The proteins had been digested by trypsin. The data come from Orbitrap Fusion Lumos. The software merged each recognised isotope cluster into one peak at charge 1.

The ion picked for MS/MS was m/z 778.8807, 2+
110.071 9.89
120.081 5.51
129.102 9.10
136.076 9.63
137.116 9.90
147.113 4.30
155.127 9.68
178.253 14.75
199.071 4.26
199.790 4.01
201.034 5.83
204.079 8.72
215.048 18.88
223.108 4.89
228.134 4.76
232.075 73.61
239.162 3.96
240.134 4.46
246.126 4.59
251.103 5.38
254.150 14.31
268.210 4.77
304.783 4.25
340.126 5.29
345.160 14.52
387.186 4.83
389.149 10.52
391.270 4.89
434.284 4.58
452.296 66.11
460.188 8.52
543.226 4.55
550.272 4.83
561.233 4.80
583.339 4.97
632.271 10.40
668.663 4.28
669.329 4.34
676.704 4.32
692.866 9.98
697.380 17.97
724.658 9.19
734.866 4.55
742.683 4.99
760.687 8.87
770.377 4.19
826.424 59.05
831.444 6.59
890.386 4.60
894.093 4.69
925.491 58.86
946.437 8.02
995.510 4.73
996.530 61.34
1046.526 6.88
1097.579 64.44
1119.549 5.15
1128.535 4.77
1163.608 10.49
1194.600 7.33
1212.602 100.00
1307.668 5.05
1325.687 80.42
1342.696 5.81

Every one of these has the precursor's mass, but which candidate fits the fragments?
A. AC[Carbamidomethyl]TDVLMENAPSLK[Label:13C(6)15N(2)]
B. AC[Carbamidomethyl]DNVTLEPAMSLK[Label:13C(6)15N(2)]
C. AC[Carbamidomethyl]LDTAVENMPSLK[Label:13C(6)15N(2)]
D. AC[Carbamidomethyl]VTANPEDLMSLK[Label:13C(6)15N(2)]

Result: C, AC[Carbamidomethyl]LDTAVENMPSLK[Label:13C(6)15N(2)]. Match counts for b and y ions: 5 for A, 4 for B, 16 for C and 4 for D.

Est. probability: 0.99
Explained peaks: 137.12 y1-H2O, 155.13 y1, 204.08 a2, 232.08 b2, 268.21 y2, 345.16 b3, 387.19 internal-DTAV, 389.15 internal-C[Carbamidomethyl]LD, 434.28 y4-H2O, 452.30 y4, 460.19 b4, 543.23 b5-H2O, 561.23 b5, 583.34 y5, 632.27 b6, 697.38 y6, 826.42 y7, 925.49 y8, 996.53 y9, 1097.58 y10, 1194.60 y11-H2O, 1212.60 y11, 1307.67 y12-H2O, 1325.69 y12